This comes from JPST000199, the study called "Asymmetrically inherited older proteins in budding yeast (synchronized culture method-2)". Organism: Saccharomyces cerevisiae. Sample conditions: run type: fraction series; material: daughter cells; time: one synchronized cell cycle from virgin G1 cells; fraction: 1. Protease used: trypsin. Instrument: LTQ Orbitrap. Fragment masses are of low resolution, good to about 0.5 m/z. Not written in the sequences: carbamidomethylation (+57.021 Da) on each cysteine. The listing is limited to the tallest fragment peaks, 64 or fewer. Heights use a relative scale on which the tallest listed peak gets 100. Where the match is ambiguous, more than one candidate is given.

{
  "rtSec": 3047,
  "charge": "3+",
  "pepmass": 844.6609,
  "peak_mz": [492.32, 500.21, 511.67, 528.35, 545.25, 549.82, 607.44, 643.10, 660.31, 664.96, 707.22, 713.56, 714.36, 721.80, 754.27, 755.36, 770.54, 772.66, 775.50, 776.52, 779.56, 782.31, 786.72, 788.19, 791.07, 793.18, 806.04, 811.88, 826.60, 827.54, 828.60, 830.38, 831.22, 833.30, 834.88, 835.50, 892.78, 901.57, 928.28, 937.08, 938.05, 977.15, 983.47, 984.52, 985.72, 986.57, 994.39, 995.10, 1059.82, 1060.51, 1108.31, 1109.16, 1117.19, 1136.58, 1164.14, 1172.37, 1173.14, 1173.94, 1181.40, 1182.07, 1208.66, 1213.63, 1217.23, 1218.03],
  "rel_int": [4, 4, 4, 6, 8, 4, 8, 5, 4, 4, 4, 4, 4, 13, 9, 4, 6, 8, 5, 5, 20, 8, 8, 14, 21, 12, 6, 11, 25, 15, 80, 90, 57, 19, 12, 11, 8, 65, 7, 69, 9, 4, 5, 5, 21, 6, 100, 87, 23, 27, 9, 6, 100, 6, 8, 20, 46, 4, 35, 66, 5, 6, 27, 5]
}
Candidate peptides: {"VAENMDADEDNDDDNDNEHINK": "confident"}
Modifications: none
Elemental formula: C97H146N30O48S
Error: -0.7 ppm
Share of listed intensity explained: 42%
Bonds covered: 15 of 21
Protein: Serine/threonine-protein kinase STE20 (STE20, Q03497)
Location: 893-914
Precursor neutral mass: 2530.961 Da
Order not shown by the fragments: D8-E9, N15-D16, N17-I20, N21-K22
Assignments: [(754.27, "y6"), (983.47, "y8"), (492.32, "y8 2+"), (549.82, "y9 2+"), (1213.63, "y10"), (607.44, "y10 2+"), (664.96, "y11 2+"), (721.80, "y12 2+"), (779.56, "y13 2+"), (901.57, "y15 2+"), (937.08, "y16 2+"), (994.39, "y17 2+"), (1059.82, "y18 2+"), (1117.19, "y19 2+"), (1181.40, "y20 2+"), (788.19, "y20 3+"), (1217.23, "y21 2+"), (811.88, "y21 3+"), (545.25, "b5"), (775.50, "b14 2+"), (1136.58, "b20 2+"), (834.88, "y14-H2O 2+"), (755.36, "y6 M+1")]